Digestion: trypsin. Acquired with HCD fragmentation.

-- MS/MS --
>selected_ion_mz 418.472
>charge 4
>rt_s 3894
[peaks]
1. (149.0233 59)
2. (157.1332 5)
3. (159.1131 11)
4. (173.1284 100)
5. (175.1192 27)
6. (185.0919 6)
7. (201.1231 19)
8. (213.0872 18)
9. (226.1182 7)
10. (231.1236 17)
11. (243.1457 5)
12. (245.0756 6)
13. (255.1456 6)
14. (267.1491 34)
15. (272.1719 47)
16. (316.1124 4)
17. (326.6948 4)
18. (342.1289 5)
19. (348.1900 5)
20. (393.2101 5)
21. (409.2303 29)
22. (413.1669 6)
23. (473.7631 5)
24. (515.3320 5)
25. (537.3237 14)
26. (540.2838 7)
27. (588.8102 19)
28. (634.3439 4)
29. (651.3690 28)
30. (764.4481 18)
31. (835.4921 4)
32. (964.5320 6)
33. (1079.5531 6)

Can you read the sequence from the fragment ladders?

The precursor at m/z 418.472 with charge 4+ has a neutral mass of 1669.859 Da.

For the y series, read from the C-terminus and start from water plus a proton (19.018):
y1 175.1192: +156.1014 = R
y2 272.1719: +97.0527 = P
y3 409.2303: +137.0584 = H
y4 537.3237: +128.0934 = K
y5 651.3690: +114.0453 = N
y6 764.4481: +113.0791 = L/I
y7 835.4921: +71.0440 = A
y8 964.5320: +129.0399 = E
y9 1079.5531: +115.0211 = D
From the final y ion to the full peptide (MH+): 591.31 = residues not identified by this step

b ladder, starting at 1.007 for a proton, read from the N-terminus:
b2 201.1231: +200.1158 = possibly L/I + S, or T + V
b3 348.1900: +147.0669 = F

Between the cleavages of b 348.1900 and y 1079.5531, by the precursor mass: 244.13 = possibly F + P, or L/I + M

Partial sequence: [gap 200.1158]F[gap 244.13]DEALNKHPR. L is written for L/I.

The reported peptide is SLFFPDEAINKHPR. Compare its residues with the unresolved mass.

SL weighs 200.116, for the gap of 200.1158.
FP weighs 244.121, for the gap of 244.13.
The peptide's calculated mass is 1669.858 Da.

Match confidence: 99%
Fragment ions:
m/z 173.1284: a_2
m/z 175.1192: y_1
m/z 185.0919: internal-PD-CO
m/z 201.1231: b_2
m/z 213.0872: internal-PD
m/z 243.1457: internal-NK
m/z 245.0756: internal-DE
m/z 255.1456: y_2-NH3
m/z 272.1719: y_2
m/z 316.1124: internal-DEA
m/z 342.1289: internal-PDE
m/z 348.1900: b_3
m/z 409.2303: y_3
m/z 413.1669: internal-PDEA
m/z 473.7631: y_8-H2O²⁺
m/z 537.3237: y_4
m/z 540.2838: y_9²⁺
m/z 588.8102: y_10²⁺
m/z 634.3439: y_5-NH3
m/z 651.3690: y_5
m/z 764.4481: y_6
m/z 835.4921: y_7
m/z 964.5320: y_8
m/z 1079.5531: y_9